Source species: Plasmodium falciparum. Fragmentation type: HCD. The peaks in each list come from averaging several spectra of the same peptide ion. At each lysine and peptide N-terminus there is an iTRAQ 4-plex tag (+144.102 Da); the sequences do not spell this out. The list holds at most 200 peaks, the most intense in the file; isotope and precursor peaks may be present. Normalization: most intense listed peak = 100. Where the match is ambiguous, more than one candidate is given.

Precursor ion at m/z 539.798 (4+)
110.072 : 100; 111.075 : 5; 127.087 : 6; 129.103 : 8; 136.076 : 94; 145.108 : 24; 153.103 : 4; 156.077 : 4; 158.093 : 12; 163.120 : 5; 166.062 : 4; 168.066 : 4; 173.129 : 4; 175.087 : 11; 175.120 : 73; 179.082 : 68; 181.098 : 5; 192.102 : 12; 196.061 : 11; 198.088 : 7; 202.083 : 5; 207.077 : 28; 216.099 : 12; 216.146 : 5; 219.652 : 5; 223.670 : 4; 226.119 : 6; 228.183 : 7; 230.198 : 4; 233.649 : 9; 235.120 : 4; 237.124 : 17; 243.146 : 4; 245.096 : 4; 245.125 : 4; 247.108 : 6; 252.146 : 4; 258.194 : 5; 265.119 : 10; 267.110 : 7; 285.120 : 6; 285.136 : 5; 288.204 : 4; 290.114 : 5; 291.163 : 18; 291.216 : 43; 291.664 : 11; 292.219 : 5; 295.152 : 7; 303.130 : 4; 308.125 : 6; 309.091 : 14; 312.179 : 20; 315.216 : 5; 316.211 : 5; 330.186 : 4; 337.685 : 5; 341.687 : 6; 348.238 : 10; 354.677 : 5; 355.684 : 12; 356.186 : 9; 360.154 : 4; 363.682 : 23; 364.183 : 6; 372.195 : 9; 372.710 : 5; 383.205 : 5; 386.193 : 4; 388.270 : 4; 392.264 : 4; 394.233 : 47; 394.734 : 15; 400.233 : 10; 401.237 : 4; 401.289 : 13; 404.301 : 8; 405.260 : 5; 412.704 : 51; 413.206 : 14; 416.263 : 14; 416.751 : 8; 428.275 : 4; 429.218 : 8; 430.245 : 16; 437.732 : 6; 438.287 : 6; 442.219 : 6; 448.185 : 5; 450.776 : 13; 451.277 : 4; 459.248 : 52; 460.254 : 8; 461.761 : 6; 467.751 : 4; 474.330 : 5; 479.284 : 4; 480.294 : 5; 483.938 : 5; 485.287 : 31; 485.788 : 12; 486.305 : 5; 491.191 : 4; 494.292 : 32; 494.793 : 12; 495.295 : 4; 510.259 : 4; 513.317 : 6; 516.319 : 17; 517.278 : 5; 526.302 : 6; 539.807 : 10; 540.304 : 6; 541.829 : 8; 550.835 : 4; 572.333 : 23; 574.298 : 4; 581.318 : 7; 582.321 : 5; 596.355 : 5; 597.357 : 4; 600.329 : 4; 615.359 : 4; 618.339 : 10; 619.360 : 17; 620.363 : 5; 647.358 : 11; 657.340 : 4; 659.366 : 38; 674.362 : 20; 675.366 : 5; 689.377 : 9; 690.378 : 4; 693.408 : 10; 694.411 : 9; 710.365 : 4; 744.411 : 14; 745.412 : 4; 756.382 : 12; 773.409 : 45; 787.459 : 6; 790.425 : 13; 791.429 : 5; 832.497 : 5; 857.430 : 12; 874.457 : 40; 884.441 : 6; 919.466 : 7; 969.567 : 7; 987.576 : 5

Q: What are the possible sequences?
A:
#1 GKPTDLSIHETAW(ox)GLAR (0.99)

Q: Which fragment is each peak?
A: 175.120 -> y(1), 416.263 -> y(4), 618.339 -> y(5), 689.377 -> y(6), 790.425 -> y(7), 919.466 -> y(8), 474.330 -> b(2), 787.459 -> b(5), 394.233 -> b(5)++, 450.776 -> b(6)++, 987.576 -> b(7), 494.292 -> b(7)++, 550.835 -> b(8)++, 619.360 -> b(9)++, 158.093 -> y(1)-NH3, 969.567 -> b(7)-H2O, 485.287 -> b(7)-H2O++, 541.829 -> b(8)-H2O++, 539.807 -> p++++, 110.072 -> imm. H, 145.108 -> intact tag, 111.075 -> imm. H 13C, 394.734 -> b(5)++ 13C, 451.277 -> b(6)++ 13C, 485.788 -> b(7)-H2O++ 13C, 494.793 -> b(7)++ 13C, 495.295 -> b(7)++ 13C2, 690.378 -> y(6) 13C, 791.429 -> y(7) 13C

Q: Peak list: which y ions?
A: y1, y4, y5, y6, y7 and y8.